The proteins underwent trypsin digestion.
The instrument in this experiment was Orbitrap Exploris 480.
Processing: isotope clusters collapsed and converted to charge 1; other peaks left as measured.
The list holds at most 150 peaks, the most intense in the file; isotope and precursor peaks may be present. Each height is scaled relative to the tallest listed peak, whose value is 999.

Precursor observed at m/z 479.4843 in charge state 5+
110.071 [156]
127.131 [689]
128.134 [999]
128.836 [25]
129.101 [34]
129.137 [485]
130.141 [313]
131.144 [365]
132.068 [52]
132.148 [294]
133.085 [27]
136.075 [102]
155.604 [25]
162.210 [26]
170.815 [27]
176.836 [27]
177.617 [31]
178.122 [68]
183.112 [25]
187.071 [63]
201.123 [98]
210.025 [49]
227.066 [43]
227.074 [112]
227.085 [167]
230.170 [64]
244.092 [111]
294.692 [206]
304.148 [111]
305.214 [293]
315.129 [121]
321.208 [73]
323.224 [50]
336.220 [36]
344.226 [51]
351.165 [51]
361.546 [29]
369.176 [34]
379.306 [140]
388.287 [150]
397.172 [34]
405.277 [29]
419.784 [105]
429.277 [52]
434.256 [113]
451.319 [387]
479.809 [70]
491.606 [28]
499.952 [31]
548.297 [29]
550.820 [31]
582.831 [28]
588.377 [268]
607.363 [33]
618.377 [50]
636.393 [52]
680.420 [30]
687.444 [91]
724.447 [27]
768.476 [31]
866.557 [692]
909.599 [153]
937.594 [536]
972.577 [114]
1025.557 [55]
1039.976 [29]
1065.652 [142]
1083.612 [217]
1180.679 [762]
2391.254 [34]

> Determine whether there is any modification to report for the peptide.
Yes. Reportable: a TMTpro tag on the N-terminus, a TMTpro tag on K2 and a TMTpro tag on K13.

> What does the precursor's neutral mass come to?
It comes to 2392.385 Da, via (m/z − 1.00728) × 5.

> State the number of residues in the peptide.
Residue count: 13.

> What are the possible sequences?
[TMTpro]-EK[TMTpro]AQDLQDAVVHK[TMTpro]
Conf.: 0.99

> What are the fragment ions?
| m/z | ion |
|---|---|
| 110.071 | imm. H |
| 127.131 | reporter ion |
| 128.134 | reporter ion |
| 129.137 | reporter ion |
| 130.141 | reporter ion |
| 131.144 | reporter ion |
| 132.148 | reporter ion |
| 187.071 | int(DA) |
| 244.092 | int(QD) |
| 294.692 | y2(2+) |
| 305.214 | cleaved tag |
| 315.129 | int(AQD) |
| 344.226 | y3(2+) |
| 429.277 | y5(2+) |
| 434.256 | b1 |
| 451.319 | y1 |
| 550.820 | y7(2+) |
| 588.377 | y2 |
| 607.363 | y8(2+) |
| 687.444 | y3 |
| 866.557 | b2 |
| 909.599 | a3 |
| 937.594 | b3 |
| 972.577 | y6 |
| 1065.652 | b4 |
| 1083.612 | y7-NH3 |
| 1180.679 | b5 |

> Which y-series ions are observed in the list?
y1, y2, y3, y5, y6, y7 and y8.

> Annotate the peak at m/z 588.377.
Peak at m/z 588.377, assigned y2: the last 2 residues (HK), charge 1+.